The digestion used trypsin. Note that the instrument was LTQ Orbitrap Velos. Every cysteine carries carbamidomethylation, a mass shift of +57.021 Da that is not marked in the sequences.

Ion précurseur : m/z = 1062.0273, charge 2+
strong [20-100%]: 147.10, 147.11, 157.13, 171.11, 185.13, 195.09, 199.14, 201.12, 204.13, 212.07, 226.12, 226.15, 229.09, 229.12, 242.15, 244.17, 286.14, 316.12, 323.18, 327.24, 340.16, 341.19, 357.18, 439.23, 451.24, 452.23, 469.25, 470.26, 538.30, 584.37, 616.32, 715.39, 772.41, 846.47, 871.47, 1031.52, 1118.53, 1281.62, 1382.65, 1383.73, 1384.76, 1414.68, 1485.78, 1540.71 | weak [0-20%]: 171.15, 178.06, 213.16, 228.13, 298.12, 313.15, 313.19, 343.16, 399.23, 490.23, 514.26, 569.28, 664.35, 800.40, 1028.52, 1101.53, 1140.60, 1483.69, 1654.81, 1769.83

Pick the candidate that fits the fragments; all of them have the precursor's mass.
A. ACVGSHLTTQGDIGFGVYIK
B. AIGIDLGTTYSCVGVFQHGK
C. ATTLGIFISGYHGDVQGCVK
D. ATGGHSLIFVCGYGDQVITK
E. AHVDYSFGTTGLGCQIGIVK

B fits best.

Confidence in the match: 90%
Interpreted peaks: y1 147.11, a2 157.13, IG internal 171.11, b2 185.13, HG internal 195.09, ID-CO internal 201.12, y2 204.13, ID internal 229.12, b3 242.15, GID internal 286.14, y3-H2O 323.18, y3 341.19, IGID internal 399.23, y4-H2O 451.24, y4-NH3 452.23, y4 469.25, b5 470.26, y5 616.32, y6 715.39, y7 772.41, y8 871.47, y9 1031.52, y10-NH3 1101.53, y10 1118.53, y11 1281.62, y12 1382.65, y13 1483.69, y14 1540.71, b16 1654.81